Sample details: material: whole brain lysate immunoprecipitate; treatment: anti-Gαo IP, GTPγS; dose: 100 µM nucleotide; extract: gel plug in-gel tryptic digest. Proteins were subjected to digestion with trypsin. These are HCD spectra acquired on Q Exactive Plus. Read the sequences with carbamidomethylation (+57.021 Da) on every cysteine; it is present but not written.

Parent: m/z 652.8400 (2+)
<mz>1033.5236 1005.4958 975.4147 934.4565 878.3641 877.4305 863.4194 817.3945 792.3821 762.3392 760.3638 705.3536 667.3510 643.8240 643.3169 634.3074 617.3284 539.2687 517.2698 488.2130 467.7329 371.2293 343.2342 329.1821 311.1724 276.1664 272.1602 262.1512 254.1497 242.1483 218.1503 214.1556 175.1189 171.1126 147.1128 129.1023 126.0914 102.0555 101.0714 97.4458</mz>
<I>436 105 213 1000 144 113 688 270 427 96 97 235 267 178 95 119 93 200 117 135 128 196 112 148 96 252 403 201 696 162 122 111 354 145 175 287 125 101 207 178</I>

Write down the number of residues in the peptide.
13 amino acid residues.

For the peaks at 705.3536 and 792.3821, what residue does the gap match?
Observed difference: 87.0285. Matching residue: serine (S). Residue mass: 87.0320.

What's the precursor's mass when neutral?
Subtract 1.00728 from the m/z and multiply the result by 2: 1303.665 Da.

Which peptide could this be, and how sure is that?
#1 ASIVAASGKEESR - fairly high, 90%

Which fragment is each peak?
102.0555: immonium E
171.1126: int. VA
175.1189: y1
242.1483: int. VAA
254.1497: b3-18
262.1512: y2
272.1602: b3
329.1821: int. VAAS
343.2342: a4
371.2293: b4
467.7329: y9^2
517.2698: y10^2
617.3284: y12^2
705.3536: y6
792.3821: y7
863.4194: y8
934.4565: y9
1033.5236: y10

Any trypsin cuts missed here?
1 skipped, after K9.

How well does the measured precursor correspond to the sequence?
The expected m/z is 652.8439, making the error -5.9 ppm.

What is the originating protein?
G protein-regulated inducer of neurite outgrowth 3 (Gprin3, Q8BWS5), residues 13 to 25.

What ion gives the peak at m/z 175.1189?
m/z 175.1189 represents y1, namely the last residue (R), charge 1+.